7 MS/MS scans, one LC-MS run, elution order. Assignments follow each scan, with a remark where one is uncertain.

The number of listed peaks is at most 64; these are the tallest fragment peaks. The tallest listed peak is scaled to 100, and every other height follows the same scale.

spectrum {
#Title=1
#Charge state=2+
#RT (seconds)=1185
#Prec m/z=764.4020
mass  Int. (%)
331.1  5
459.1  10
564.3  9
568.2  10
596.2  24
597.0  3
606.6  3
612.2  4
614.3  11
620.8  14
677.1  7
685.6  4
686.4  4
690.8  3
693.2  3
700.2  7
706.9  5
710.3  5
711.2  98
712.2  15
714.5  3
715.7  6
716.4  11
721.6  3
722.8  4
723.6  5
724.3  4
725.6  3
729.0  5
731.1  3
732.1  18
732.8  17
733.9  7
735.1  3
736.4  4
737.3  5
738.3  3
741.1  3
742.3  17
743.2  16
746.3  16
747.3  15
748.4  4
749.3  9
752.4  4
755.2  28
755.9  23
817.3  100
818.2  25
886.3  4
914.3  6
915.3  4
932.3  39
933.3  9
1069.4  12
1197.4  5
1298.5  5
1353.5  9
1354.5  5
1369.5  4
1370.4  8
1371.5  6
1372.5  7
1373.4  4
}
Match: [TMT6plex]-TQHN[Deamidated]GMNNIIR (prob. 95%)
Fragment matches:
y7	817.3
b4	711.2
y8	932.3
precursor-H2O(2+)	755.2
y7 isotope	818.2
b3	596.2
y6-H2O	742.3
b4 isotope	712.2
b9(2+)	620.8
y9	1069.4
b2	459.1
a3	568.2
y8 isotope	933.3
b8(2+)	564.3
b10	1353.5
y10	1197.4
b10 isotope	1354.5
b1	331.1
y5-NH3	612.2
b4-H2O	693.2

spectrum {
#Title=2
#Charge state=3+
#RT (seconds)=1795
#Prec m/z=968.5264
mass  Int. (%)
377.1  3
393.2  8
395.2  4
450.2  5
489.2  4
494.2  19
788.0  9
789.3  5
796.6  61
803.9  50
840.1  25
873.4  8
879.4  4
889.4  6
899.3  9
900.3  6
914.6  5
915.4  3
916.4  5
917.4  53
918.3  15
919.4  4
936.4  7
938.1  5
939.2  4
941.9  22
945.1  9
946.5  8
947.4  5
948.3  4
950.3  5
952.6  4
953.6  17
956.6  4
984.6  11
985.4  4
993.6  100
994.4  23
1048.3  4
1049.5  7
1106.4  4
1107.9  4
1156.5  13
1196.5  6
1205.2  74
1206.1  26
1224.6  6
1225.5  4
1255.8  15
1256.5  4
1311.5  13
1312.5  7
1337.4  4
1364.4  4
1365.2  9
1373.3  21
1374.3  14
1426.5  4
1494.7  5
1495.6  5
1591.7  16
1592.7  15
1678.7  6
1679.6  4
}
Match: [TMT6plex]-YTPPTQPPISPPYQEAC[Carbamidomethyl]TLK[TMT6plex]R isolated at M+1 (prob. 99%)
Fragment matches:
y15(2+)	993.6
y19(2+)	1205.2
y11(2+)	796.6
b6	917.4
y19(3+)	803.9
y12(2+)	840.1
b2	494.2
y11	1591.7
y20(2+)	1255.8
b6 isotope	918.3
y11 isotope	1592.7
y18(2+)	1156.5
b10	1311.5
y15-H2O(2+)	984.6
y14(2+)	945.1
b20(2+)	1365.2
b6-H2O or b14(2+)	899.3
b1	393.2
b10 isotope	1312.5
b9	1224.6
y12	1678.7
y10	1494.7
b5	789.3
y10 isotope	1495.6
y6(2+)	489.2
y17(2+)	1107.9
y12 isotope	1679.6
b9 isotope	1225.5
y7	1106.4

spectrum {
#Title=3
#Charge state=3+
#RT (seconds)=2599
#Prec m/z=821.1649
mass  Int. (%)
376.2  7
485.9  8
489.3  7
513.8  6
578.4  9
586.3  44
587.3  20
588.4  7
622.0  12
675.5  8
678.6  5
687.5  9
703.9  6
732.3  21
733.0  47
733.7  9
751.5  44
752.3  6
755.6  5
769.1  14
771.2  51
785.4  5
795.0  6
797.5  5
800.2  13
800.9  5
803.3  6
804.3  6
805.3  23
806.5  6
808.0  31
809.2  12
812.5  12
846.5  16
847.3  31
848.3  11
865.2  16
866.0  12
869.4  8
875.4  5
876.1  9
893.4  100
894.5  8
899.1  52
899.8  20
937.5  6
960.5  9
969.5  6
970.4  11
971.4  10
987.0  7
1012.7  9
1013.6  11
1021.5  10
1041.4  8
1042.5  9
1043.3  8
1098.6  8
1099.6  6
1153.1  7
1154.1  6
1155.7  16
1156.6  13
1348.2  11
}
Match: [TMT6plex]-VK[TMT6plex]NLIESMQIN[Deamidated]GSVLK[TMT6plex] (prob. 95%)
Fragment matches:
b9(2+)	751.5
b10(2+)	808.0
y6	847.3
y5	732.3
b11(2+)	865.2
b6	1155.7
b6 isotope	1156.6
b7(2+)	622.0
y6 isotope	848.3
b8(2+)	687.5
b6(2+)	578.4
y7	960.5
y4	675.5
y1	376.2
b14(2+)	987.0
y2	489.3
b5(2+)	513.8
b13(2+)	937.5

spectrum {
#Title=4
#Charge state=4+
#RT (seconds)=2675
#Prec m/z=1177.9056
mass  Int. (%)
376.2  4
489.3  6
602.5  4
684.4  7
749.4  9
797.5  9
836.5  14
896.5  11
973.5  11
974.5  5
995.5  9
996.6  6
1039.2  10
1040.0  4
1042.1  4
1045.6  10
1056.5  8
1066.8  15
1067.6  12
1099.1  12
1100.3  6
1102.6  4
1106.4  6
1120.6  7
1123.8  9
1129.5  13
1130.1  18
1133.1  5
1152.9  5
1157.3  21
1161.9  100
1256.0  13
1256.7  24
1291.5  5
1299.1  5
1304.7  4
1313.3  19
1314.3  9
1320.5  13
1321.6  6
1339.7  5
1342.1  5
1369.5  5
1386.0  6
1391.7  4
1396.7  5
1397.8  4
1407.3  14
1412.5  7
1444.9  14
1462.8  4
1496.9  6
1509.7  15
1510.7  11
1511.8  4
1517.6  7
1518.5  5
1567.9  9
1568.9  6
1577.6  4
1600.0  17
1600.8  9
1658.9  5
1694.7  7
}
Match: [TMT6plex]-GVQGIIVVNTEGIPIK[TMT6plex]STMDNPTTTQYASLM[Oxidation]HSFILK[TMT6plex] isolated at M+1 (prob. 98%)
Fragment matches:
b20(2+)	1256.7
b21(2+)	1313.3
y24(2+)	1600.0
b13	1509.7
y24(3+)	1066.8
y5	836.5
b36(3+)	1444.9
b35(3+)	1407.3
y9 or b33(3+)	1320.5
y17(2+)	1099.1
y6	973.5
b7	896.5
b13 isotope	1510.7
b16(2+)	1039.2
b8	995.5
y26(3+)	1123.8
y4	749.4
b6	797.5
b5	684.4
b23(2+)	1412.5
y7	1120.6
y2	489.3
b8 isotope	996.6
y6 isotope	974.5
b11	1339.7
b12	1396.7
b27(2+)	1658.9
b18(2+)	1133.1
y3	602.5
y10	1391.7
y7-H2O	1102.6
b24(2+)	1462.8
b12 isotope	1397.8
b26(2+)	1577.6
y1	376.2
y16(2+)	1042.1

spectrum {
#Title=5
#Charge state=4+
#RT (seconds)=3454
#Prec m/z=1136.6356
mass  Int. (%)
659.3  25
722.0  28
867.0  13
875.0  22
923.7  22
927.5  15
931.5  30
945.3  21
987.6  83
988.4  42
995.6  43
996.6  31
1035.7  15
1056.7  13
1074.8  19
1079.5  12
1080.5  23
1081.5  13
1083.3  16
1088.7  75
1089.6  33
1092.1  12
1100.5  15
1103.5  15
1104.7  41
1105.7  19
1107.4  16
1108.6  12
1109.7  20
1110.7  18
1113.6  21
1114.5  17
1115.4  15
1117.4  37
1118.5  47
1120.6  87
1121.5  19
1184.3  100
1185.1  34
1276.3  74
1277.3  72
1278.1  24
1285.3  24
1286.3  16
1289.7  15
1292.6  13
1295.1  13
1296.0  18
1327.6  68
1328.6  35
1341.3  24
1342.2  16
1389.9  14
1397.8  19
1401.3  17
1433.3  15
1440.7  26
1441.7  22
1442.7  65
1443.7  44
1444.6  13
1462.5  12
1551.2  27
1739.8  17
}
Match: [TMT6plex]-NTPFLYDLVM[Oxidation]THALQWPSLTVQWLPEVTK[TMT6plex]PEGK[TMT6plex] isolated at M+1 (prob. 85%) or other (prob. 15%)
Fragment matches:
y17(2+)	1184.3
b16(2+)	1088.7
b30(3+) or y8-H2O	1327.6
y9	1442.7
y9 isotope	1443.7
b15(2+)	995.6
y6 or y25(3+)	1117.4
b14(2+)	931.5
y9(2+)	722.0
b24(2+)	1551.2
y4	659.3
y19(2+)	1341.3
b7	1080.5
b13(2+)	875.0
y20(2+)	1397.8
b22(2+)	1401.3
y21(2+)	1433.3
y14(2+)	1035.7
b32(3+)	1389.9
b7 isotope	1081.5
b9	1292.6
y15(2+)	1092.1
b16-H2O(2+)	1079.5

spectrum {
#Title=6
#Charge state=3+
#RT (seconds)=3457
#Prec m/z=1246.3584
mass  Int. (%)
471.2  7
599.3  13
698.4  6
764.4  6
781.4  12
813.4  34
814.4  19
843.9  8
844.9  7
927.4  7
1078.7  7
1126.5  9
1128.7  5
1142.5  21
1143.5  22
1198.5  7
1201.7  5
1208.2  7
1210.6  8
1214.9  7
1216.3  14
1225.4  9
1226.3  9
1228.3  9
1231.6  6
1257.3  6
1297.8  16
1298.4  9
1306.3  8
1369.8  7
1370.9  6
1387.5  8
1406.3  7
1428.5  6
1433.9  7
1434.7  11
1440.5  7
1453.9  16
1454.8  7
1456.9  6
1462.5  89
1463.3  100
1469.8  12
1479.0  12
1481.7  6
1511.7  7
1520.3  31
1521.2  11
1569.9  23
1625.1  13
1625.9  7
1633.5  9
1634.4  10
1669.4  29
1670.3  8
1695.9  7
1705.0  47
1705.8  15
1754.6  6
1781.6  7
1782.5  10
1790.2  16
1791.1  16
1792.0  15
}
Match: [TMT6plex]-VAAQVDGGAQVQQVLNIEC[Carbamidomethyl]LRDFLTPPLLSVR isolated at M+1 (prob. 45%) or [TMT6plex]-VAAQVDGGAQVQQVLN[Deamidated]IEC[Carbamidomethyl]LRDFLTPPLLSVR (prob. 25%) or [TMT6plex]-VAAQVDGGAQVQQ[Deamidated]VLNIEC[Carbamidomethyl]LRDFLTPPLLSVR (prob. 5%) or other (prob. 25%)
Fragment matches under the best match:
y26(2+)	1462.5
b6	813.4
y30(2+)	1669.4
y10	1142.5
b6 isotope	814.4
b22(2+)	1297.8
b4	599.3
y7	781.4
b11	1225.4
y29(2+)	1633.5
b11 isotope	1226.3
b10	1126.5
y14(2+)	843.9
y25(2+)	1433.9
b31(2+)	1781.6
y23(2+)	1369.8
y18(2+)	1078.7
b3	471.2
b8	927.4
b5	698.4
b13	1481.7

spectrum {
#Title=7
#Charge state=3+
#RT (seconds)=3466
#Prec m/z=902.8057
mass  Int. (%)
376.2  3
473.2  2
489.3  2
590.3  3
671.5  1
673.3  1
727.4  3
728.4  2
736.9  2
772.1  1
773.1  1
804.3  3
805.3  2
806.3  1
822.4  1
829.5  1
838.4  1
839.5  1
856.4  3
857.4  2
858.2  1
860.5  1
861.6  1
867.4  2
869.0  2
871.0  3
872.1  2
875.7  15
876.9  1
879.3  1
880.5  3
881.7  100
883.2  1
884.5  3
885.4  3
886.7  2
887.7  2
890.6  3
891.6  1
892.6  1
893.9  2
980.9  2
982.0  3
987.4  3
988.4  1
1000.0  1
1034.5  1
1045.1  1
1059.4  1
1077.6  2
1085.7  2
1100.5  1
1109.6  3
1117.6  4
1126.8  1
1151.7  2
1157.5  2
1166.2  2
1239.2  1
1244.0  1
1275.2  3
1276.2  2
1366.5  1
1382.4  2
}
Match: [TMT6plex]-AGDSLMVM[Oxidation]IAMK[Biotin]MEHTIK[TMT6plex] (prob. 60%) or [TMT6plex]-AGDSLMVMIAM[Oxidation]K[Biotin]MEHTIK[TMT6plex] (prob. 15%) or [TMT6plex]-AGDSLM[Oxidation]VMIAMK[Biotin]MEHTIK[TMT6plex] (prob. 15%)
Fragment matches under the best match:
y15(2+)	1117.6
b6	804.3
b7-H2O	885.4
y1	376.2
y6	987.4
y4	727.4
y5	856.4
y3	590.3
b16(2+)	1109.6
b3	473.2
y2	489.3
y5 isotope	857.4
y4 isotope	728.4
b6 isotope	805.3
y6 isotope	988.4

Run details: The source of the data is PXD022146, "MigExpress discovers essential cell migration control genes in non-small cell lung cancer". The sample originates from Homo sapiens. Experimental condition: material: cultured cells (cell lysate); medium: RPMI with 10% FBS. Protein cleavage by trypsin. How were the spectra acquired? On Orbitrap Fusion Lumos, using CID. Expect fragment mass errors of up to 0.5 m/z.